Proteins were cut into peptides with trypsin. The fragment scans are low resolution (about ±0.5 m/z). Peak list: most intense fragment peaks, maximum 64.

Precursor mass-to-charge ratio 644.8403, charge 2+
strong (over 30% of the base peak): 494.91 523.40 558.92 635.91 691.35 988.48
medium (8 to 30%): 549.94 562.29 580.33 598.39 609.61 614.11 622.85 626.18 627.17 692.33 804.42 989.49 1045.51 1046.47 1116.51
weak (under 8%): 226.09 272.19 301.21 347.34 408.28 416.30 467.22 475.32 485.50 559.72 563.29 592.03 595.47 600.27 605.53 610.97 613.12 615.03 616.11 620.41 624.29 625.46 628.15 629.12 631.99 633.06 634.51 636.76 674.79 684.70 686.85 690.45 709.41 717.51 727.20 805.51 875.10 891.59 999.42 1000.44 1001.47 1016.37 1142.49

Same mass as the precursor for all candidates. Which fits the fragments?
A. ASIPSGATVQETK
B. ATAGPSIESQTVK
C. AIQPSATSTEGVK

(B)
b and y ions matched to peaks: 3 for A, 18 for B and 3 for C.

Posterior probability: 0.99
Assignments:
347.34 → y3
475.32 → y4
562.29 → y5
691.35 → y6
804.42 → y7
891.59 → y8
988.48 → y9
494.91 → y9^2
1045.51 → y10
523.40 → y10^2
1116.51 → y11
558.92 → y11^2
609.61 → y12^2
301.21 → b4
598.39 → b7
727.20 → b8
1142.49 → b12
549.94 → y11-H2O^2
226.09 → b3-H2O
467.22 → b6-H2O
580.33 → b7-H2O
709.41 → b8-H2O
635.91 → prec-H2O^2
563.29 → y5 iso1
692.33 → y6 iso1
805.51 → y7 iso1
989.49 → y9 iso1
1046.47 → y10 iso1